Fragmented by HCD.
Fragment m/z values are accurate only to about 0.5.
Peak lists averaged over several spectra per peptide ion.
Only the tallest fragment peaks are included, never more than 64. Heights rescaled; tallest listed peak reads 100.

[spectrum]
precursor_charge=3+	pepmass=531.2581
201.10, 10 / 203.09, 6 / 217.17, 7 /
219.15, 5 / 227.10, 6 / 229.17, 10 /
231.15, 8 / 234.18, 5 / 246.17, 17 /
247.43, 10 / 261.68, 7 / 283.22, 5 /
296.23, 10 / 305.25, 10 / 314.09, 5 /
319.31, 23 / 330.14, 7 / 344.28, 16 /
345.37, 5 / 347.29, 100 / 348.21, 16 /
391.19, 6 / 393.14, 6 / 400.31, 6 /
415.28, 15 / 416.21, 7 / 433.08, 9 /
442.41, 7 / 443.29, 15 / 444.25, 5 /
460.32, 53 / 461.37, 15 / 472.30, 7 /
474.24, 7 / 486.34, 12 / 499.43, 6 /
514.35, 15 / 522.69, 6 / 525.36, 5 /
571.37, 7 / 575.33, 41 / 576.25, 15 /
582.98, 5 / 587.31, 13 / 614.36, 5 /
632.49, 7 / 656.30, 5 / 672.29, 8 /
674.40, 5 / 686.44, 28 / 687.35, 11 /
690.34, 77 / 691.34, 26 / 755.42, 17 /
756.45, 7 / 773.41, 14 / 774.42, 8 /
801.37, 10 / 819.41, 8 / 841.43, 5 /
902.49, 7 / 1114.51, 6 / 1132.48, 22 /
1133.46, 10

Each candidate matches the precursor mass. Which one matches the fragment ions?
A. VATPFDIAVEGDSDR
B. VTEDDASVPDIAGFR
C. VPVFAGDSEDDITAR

Answer: C (VPVFAGDSEDDITAR).

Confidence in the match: very high
Fragment ions:
| m/z | ion |
|---|---|
| 246.17 | y2 |
| 347.29 | y3 |
| 460.32 | y4 |
| 575.33 | y5 |
| 690.34 | y6 |
| 819.41 | y7 |
| 296.23 | b3 |
| 443.29 | b4 |
| 514.35 | b5 |
| 571.37 | b6 |
| 686.44 | b7 |
| 773.41 | b8 |
| 902.49 | b9 |
| 1132.48 | b11 |
| 229.17 | y2-NH3 |
| 672.29 | y6-H2O |
| 801.37 | y7-H2O |
| 755.42 | b8-H2O |
| 1114.51 | b11-H2O |
| 614.36 | b12-H2O^2+ |
| 415.28 | a4 |
| 486.34 | a5 |
| 444.25 | b4 isotope |
| 461.37 | y4 isotope |
| 576.25 | y5 isotope |
| 687.35 | b7 isotope |
| 691.34 | y6 isotope |
| 756.45 | b8-H2O isotope |
| 774.42 | b8 isotope |
| 1133.46 | b11 isotope |